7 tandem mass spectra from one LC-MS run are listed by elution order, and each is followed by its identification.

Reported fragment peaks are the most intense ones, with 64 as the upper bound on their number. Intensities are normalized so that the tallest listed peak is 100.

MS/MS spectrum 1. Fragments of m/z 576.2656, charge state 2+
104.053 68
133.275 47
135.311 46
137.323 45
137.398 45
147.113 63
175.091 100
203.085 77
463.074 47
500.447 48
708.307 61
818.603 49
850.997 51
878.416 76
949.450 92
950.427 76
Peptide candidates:
- MAAGIDTSEEK 0.90
Peak annotations: 175.091 = a2, 949.450 = y9, 203.085 = b2, 878.416 = y8, 104.053 = imm M, 147.113 = y1, 708.307 = y6

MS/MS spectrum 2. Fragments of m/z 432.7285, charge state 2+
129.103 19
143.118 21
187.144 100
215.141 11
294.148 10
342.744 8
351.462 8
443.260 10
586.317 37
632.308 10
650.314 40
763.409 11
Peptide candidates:
- TLENLM(ox)K 0.98
Peak annotations: 187.144 = a2, 650.314 = y5, 586.317 = y5-CH4SO, 129.103 = y1-H2O, 763.409 = y6, 215.141 = b2, 632.308 = y5-H2O, 294.148 = y2

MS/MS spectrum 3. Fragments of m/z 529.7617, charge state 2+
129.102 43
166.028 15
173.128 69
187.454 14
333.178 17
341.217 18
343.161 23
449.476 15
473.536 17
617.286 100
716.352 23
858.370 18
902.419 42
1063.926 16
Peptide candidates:
- GVADVPTEDR 0.90
Peak annotations: 617.286 = y5, 129.102 = a2, 902.419 = y8, 343.161 = b4, 716.352 = y6

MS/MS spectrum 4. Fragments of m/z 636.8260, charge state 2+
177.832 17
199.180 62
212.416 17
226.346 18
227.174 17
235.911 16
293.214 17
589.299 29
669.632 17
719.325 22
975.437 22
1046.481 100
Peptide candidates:
- IIAEQEGLDER 0.90
Peak annotations: 1046.481 = y9, 199.180 = a2, 589.299 = y5, 975.437 = y8, 227.174 = b2

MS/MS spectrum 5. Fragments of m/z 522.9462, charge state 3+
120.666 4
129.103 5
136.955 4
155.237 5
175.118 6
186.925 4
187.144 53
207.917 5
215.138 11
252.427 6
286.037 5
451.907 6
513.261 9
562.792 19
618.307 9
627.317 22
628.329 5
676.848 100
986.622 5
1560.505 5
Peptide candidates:
- TIVEVAHEEVERR 0.90
Peak annotations: 676.848 = y11++, 187.144 = a2, 627.317 = y10++, 562.792 = y9++, 215.138 = b2, 618.307 = y10-H2O++, 513.261 = y8++, 175.118 = y1

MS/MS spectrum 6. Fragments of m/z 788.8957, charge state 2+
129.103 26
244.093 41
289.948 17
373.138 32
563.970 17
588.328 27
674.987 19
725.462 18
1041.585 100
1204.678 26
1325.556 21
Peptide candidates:
- NEEYPVLIEVSER 0.90
Peak annotations: 1041.585 = y9, 244.093 = b2, 373.138 = b3, 1204.678 = y10

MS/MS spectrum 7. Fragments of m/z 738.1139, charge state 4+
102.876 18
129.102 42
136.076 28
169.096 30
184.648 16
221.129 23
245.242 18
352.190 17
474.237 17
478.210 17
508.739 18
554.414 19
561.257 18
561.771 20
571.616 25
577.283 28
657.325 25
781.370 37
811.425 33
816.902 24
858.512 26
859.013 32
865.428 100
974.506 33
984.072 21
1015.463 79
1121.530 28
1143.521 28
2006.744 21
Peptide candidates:
- KVPDTNGVYM(ox)VPAFTGLGAPHWDAYAR 0.90
Peak annotations: 865.428 = y16++, 1015.463 = y8, 781.370 = y6, 811.425 = b8, 974.506 = b9, 169.096 = internal-PA, 1121.530 = b10, 577.283 = y16+++, 136.076 = imm Y, 1143.521 = y10, 657.325 = y12++, 816.902 = y15++, 474.237 = internal-PAFTG

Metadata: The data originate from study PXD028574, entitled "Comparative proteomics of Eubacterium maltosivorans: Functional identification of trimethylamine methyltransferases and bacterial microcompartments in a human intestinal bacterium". Sample organism: Eubacterium maltosivorans. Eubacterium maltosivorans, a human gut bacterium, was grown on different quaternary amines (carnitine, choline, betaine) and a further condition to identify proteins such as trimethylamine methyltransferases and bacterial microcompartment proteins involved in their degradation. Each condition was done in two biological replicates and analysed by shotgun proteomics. Conditions of this sample: material: cells; medium: basal medium with 2.5 g/L peptone and 2.5 g/L yeast extract; treatment: betaine; dose: 20 mM; time: late exponential phase. Proteolysis: trypsin. Note that the data were acquired on Orbitrap Exploris 480 with HCD fragmentation.